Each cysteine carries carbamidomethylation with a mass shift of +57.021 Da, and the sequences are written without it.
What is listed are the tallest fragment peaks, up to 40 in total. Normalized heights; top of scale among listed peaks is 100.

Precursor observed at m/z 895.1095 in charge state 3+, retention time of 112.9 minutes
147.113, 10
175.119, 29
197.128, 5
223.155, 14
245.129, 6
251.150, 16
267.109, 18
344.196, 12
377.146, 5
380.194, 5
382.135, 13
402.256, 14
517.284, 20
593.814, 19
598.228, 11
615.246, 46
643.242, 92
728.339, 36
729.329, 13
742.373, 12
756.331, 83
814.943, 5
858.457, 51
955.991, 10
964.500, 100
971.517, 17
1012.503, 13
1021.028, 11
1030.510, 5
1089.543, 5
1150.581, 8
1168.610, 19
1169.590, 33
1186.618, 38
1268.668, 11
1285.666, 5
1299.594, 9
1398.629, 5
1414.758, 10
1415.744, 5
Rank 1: FNDEHIPDSPFVVPVASLSDDARR (confidence 90%)
Intensity explained: 80%
Backbone bonds with an ion: 10 of 23
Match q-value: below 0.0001
Organism: Homo sapiens
Peak annotations:
147.113, 10 [?]
175.119, 29 [y1]
197.128, 5 [int. VP]
223.155, 14 [int. HI-CO]
245.129, 6 [int. PF]
251.150, 16 [int. HI]
267.109, 18 [int. EH]
344.196, 12 [int. PFV]
377.146, 5 [b3]
380.194, 5 [int. EHI]
382.135, 13 [int. DEH]
402.256, 14 [y3]
517.284, 20 [y4]
593.814, 19 [y11^2+]
598.228, 11 [?]
615.246, 46 [?]
643.242, 92 [b5]
728.339, 36 [a6]
729.329, 13 [?]
742.373, 12 [?]
756.331, 83 [b6]
814.943, 5 [y15^2+]
858.457, 51 [y16^2+]
955.991, 10 [y18-NH3^2+]
964.500, 100 [y18^2+]
971.517, 17 [?]
1012.503, 13 [?]
1021.028, 11 [y19^2+]
1030.510, 5 [?]
1089.543, 5 [?]
1150.581, 8 [?]
1168.610, 19 [y11-H2O]
1169.590, 33 [y11-NH3]
1186.618, 38 [y11]
1268.668, 11 [y12-NH3]
1285.666, 5 [?]
1299.594, 9 [?]
1398.629, 5 [b12]
1414.758, 10 [?]
1415.744, 5 [?]

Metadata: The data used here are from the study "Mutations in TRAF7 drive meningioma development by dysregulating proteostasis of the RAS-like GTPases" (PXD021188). Sample species: Homo sapiens. The proteins underwent trypsin digestion. Spectrometer: Q Exactive HF.